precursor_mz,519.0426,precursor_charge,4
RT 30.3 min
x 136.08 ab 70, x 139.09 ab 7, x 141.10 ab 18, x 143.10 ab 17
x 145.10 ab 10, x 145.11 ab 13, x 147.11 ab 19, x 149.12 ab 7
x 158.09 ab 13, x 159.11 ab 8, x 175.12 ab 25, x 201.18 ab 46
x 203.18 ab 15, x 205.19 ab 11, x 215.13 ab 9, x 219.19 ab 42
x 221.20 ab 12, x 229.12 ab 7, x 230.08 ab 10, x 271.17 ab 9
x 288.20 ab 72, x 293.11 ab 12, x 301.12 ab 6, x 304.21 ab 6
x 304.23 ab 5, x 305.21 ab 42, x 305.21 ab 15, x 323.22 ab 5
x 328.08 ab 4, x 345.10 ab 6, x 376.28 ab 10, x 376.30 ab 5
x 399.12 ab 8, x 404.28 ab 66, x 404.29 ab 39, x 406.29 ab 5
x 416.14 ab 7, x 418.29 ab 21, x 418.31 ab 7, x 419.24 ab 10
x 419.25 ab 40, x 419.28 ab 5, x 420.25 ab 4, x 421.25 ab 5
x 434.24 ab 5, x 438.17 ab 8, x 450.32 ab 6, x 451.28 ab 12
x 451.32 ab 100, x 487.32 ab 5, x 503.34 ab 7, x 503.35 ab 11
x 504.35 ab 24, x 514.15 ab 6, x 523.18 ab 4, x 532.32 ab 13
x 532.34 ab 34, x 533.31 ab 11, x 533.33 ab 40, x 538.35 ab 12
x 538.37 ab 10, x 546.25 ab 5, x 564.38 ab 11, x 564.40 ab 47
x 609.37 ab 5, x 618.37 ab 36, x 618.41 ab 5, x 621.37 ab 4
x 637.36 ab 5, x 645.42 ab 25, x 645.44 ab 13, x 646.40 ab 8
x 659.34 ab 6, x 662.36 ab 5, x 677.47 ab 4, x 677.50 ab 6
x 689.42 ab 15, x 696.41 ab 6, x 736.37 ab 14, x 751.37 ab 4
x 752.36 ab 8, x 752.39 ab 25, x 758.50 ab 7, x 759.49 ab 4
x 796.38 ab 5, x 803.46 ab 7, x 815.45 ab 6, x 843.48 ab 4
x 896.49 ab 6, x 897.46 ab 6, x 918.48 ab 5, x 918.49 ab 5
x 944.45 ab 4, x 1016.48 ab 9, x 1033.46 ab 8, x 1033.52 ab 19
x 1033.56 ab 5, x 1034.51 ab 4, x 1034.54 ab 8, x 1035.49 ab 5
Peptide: (itraq8)-VVDANDDYEALLK(itraq8)
Assignment confidence: 99%
PTMs: an iTRAQ 8-plex tag on the N-terminus and an iTRAQ 8-plex tag on K13 | Mass error: +7.8 ppm | Matched intensity: 29% | Bond coverage: 10 of 12 | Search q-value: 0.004 | Observed mass: 2072.141 Da
Peak identities:
  136.08 Y immonium
  301.12 DAN internal
  305.21 intact tag
  404.28 b1
  416.14 DAND internal
  451.32 y1
  503.35 b2
  564.40 y2
  618.37 b3
  677.50 y3
  689.42 b4
  803.46 b5
  918.49 b6
  1016.48 b7-NH3
  1033.52 b7

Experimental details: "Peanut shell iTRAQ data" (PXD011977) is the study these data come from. Sample species: Arachis hypogaea. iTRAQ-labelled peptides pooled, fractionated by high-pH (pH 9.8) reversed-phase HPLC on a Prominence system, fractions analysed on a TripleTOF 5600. Experimental condition: run type: fraction series; material: shell; extract: high-pH reversed-phase peptide fraction; itraq channels: mixed treatment conditions. Protease used: trypsin. Instrument | TripleTOF 5600.